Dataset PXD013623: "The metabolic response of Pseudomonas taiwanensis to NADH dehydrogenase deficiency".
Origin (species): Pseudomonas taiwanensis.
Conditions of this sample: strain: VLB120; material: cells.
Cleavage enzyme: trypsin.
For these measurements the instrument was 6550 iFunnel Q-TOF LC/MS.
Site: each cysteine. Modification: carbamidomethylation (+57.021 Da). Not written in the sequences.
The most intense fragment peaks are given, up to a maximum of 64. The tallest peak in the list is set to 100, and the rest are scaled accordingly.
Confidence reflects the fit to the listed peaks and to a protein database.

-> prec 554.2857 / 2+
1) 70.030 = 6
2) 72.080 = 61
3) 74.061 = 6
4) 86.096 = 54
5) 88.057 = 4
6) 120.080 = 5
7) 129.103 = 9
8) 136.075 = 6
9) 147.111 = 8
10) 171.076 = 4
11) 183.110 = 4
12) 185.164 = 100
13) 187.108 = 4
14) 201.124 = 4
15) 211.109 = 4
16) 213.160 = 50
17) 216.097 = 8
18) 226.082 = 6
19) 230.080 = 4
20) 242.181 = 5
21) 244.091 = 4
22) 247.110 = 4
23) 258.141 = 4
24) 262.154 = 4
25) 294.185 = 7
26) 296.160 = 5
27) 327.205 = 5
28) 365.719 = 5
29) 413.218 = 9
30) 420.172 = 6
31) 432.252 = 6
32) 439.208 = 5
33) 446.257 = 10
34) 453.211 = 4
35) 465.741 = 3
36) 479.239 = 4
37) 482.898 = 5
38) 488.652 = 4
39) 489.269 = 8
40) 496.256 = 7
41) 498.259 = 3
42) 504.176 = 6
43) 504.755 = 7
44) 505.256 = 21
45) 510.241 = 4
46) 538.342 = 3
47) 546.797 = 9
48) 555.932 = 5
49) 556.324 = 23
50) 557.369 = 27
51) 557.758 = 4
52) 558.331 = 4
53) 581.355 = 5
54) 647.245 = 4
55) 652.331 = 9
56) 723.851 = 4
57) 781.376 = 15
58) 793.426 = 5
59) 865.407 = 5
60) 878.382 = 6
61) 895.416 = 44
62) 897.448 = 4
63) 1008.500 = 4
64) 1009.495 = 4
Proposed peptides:
* VINEYGGDIK	confident, 99%
Chemical formula: C49H78N12O17; Theoretical neutral mass: 1106.5608 Da; Intensity explained: 59%; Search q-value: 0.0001; Species: Pseudomonas taiwanensis; Precursor neutral mass: 1106.557 Da
Peak annotations: 147.111 is y(1) | 432.252 is y(4) | 489.269 is y(5) | 652.331 is y(6) | 781.376 is y(7) | 895.416 is y(8) | 1008.500 is y(9) | 504.755 is y(9)++ | 213.160 is b(2) | 327.205 is b(3) | 129.103 is y(1)-H2O | 878.382 is y(8)-NH3 | 439.208 is y(8)-H2O++ | 185.164 is a(2) | 230.080 is int GGD | 72.080 is immonium V | 86.096 is immonium L/I | 136.075 is immonium Y | 1009.495 is y(9) iso1